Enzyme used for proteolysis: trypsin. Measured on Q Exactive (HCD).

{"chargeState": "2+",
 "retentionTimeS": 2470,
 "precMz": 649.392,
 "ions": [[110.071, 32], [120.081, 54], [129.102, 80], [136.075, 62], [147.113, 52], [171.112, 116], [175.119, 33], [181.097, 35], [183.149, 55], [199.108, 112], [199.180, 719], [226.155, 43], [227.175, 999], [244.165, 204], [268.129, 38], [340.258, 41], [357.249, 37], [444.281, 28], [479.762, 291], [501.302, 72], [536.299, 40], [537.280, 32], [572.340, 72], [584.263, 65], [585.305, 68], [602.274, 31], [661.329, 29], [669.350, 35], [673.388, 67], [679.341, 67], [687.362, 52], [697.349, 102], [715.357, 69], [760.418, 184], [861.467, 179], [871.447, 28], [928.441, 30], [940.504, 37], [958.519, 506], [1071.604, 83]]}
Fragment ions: {"227.175": "b2", "199.180": "a2", "958.519": "y10", "479.762": "y10^2", "244.165": "y2", "760.418": "y8", "861.467": "y9", "171.112": "internal-PT-28", "199.108": "internal-PT", "1071.604": "y11", "129.102": "y1-18", "501.302": "y5", "572.340": "y6", "673.388": "y7", "147.113": "y1", "226.155": "y2-18", "340.258": "b3", "536.299": "y11^2", "940.504": "y10-18", "357.249": "y3", "181.097": "internal-PT-18", "444.281": "y4"}
Top candidate: ILLPTSTAGSLPK
Certainty: 99%
Formula: C59H104N14O18 | Intensity explained: 82% | Order not shown by the fragments: none